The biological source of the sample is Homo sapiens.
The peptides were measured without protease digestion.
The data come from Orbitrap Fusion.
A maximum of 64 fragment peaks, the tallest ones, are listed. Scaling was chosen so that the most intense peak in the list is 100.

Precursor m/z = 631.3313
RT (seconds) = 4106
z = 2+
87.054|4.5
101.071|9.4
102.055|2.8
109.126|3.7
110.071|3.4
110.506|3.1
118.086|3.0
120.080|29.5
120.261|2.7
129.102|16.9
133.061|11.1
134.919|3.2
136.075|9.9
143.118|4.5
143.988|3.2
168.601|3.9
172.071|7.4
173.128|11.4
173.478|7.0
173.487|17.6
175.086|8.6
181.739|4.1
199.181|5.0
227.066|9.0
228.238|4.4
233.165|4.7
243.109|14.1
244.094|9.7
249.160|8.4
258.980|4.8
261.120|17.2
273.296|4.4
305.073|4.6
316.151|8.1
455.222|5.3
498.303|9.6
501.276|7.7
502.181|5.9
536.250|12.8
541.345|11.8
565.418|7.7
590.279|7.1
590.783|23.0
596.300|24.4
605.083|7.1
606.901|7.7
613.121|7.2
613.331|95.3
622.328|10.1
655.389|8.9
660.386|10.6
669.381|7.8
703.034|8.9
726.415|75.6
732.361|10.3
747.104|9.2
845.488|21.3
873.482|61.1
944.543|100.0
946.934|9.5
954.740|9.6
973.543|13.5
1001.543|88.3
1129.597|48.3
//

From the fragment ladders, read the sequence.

Precursor record: m/z 631.3313 | charge 2+ | neutral mass 1260.648 Da.

With water plus a proton (19.018) as the starting point, the y ladder from the C-terminus reads:
y1 133.061: +114.043 = N
y2 261.120: +128.059 = Q
y4 536.250: +275.130 = a gap that fits F + Q, or K + M(+15.99) (order open)
Mass difference, last y ion to MH+: 725.41 = an open gap

b fragments, read from the N-terminus, starting with one proton (1.007):
b ion 498.303: +497.296 = an open gap
b ion 613.331: +115.028 = D
b ion 726.415: +113.084 = L/I
b ion 873.482: +147.067 = F
b ion 1001.543: +128.061 = Q
b ion 1129.597: +128.054 = Q
From: last b ion; to: whole peptide (MH+ - H2O); difference: 114.05 = N

These steps get as far as {497.296}DLFQQN, leaving the gaps open. Each L may be isoleucine.

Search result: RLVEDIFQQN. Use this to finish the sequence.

The gap of 497.296 is RLVE, calculated 497.296.
Total: 1260.646 Da calculated, 1260.648 Da from the precursor.

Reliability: 0.99
Peaks accounted for: immonium N = 87.05; immonium Q = 101.07; immonium E = 102.06; immonium F = 120.08; y1 = 133.06; y2-H2O = 243.11; y2-NH3 = 244.09; y2 = 261.12; b4 = 498.30; b8++ = 501.28; y4 = 536.25; b5-NH3 = 596.30; b5 = 613.33; parent-H2O++ = 622.33; b6 = 726.42; a7 = 845.49; b7 = 873.48; a8 = 973.54; b8 = 1001.54; b9 = 1129.60